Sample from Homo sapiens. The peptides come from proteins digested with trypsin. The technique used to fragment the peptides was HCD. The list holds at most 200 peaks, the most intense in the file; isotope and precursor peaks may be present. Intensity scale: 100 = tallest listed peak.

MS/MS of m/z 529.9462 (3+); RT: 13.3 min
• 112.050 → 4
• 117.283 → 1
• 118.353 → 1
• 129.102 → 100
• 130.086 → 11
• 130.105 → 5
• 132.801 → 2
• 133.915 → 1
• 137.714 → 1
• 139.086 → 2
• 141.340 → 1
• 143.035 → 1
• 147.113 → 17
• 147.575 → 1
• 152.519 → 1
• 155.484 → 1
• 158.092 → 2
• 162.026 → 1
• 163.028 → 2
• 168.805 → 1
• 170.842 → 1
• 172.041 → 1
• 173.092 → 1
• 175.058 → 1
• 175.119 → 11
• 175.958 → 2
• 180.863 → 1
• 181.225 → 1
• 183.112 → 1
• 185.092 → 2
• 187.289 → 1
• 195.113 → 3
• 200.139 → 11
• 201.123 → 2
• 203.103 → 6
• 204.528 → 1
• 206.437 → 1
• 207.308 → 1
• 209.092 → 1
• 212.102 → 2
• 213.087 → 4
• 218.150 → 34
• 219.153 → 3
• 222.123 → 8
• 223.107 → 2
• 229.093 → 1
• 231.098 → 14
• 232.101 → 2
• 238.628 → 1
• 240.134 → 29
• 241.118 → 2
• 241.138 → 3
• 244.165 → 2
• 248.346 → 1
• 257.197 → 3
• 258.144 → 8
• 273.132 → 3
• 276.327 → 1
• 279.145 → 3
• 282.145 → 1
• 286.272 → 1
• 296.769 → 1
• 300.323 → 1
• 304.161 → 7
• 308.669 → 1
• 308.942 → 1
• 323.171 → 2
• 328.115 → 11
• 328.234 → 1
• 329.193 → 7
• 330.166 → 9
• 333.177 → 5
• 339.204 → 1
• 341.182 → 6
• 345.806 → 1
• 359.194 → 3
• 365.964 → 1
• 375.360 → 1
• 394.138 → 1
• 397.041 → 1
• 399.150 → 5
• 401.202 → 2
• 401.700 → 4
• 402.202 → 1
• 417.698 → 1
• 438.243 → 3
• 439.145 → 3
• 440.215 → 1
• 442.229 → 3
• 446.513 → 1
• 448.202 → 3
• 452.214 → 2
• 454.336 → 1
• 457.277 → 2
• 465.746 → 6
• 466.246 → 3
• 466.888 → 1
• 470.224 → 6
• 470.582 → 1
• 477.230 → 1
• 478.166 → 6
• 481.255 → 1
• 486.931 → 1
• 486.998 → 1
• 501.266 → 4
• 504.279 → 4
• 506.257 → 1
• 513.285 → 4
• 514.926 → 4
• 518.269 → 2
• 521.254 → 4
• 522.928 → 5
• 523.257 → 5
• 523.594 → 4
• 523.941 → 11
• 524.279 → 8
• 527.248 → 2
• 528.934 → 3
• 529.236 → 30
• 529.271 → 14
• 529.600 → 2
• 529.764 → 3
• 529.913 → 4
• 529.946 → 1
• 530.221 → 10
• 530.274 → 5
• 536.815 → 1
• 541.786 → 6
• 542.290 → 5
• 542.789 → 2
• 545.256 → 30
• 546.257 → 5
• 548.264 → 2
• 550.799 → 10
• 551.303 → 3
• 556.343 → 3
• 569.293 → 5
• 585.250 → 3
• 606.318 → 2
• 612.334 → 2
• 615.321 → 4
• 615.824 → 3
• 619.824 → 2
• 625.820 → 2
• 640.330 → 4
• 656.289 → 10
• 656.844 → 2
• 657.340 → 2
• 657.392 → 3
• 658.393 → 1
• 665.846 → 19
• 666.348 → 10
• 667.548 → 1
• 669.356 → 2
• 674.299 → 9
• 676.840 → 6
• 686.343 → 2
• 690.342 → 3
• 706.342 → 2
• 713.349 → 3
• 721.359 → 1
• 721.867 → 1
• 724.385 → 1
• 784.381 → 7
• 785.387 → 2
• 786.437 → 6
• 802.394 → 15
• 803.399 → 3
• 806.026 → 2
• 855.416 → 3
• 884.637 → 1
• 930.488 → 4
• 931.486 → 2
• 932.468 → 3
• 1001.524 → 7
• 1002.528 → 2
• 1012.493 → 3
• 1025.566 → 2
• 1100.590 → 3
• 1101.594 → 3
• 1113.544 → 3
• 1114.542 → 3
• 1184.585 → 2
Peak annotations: y1 = 147.113, y2 = 218.150, y3 = 333.177, y4 = 448.202, y5 = 545.256, y5 2+ = 273.132, y6 = 674.299, y7 = 802.394, y7 2+ = 401.700, y8 = 930.488, y8 2+ = 465.746, y9 = 1001.524, y9 2+ = 501.266, y10 = 1100.590, y10 2+ = 550.799, y11 2+ = 615.321, y12 2+ = 665.846, y13 3+ = 486.931, b2 = 258.144, b3 = 359.194, b7 = 786.437, b13 2+ = 721.359, y1-H2O = 129.102, y1-NH3 = 130.086, y2-H2O = 200.139, y2-NH3 = 201.123, y5-H2O = 527.248, y6-H2O = 656.289, y7-H2O = 784.381, y11-H2O 2+ = 606.318, y12-H2O 2+ = 656.844, b2-H2O = 240.134, b2-NH3 = 241.118, b3-H2O = 341.182, b4-H2O = 470.224, b5-H2O = 569.293, b6-H2O = 640.330, b9-H2O = 1025.566, b9-H2O 2+ = 513.285, b12-H2O 2+ = 676.840, precursor-H2O 3+ = 523.941, precursor 3+ = 529.946, internal PD-CO = 185.092, internal TE-CO = 203.103, internal PD = 213.087, internal TE = 231.098, internal KK = 257.197, internal PDD = 328.115, internal AKK = 328.234, internal TEV = 330.166, internal PDDA = 399.150, internal TEVA = 401.202, internal AKKE = 457.277, y1-H2O M+1 = 130.105, y2 M+1 = 219.153, internal TE M+1 = 232.101, b2-H2O M+1 = 241.138, y7 2+ M+1 = 402.202, y8 2+ M+1 = 466.246, precursor-H2O 3+ M+1 = 524.279, y5 M+1 = 546.257, y10 2+ M+1 = 551.303, y11 2+ M+1 = 615.824, y12-H2O 2+ M+1 = 657.340, y12 2+ M+1 = 666.348, b13 2+ M+1 = 721.867, y7-H2O M+1 = 785.387, y7 M+1 = 803.399, y8 M+1 = 931.486, y9 M+1 = 1002.528, y10 M+1 = 1101.594
Sequence: EKTEVAKKEPDDAK
Conf.: very strong, 99%
Alternatives: none in contention
Mods: none; Calculated mass: 1586.8152 Da; Precursor error: +1.0 ppm; Matched intensity: 64%; Bond coverage: 13 of 13; From protein: Neurofilament heavy polypeptide (NEFH, P12036); Location: 924-937; Species: Homo sapiens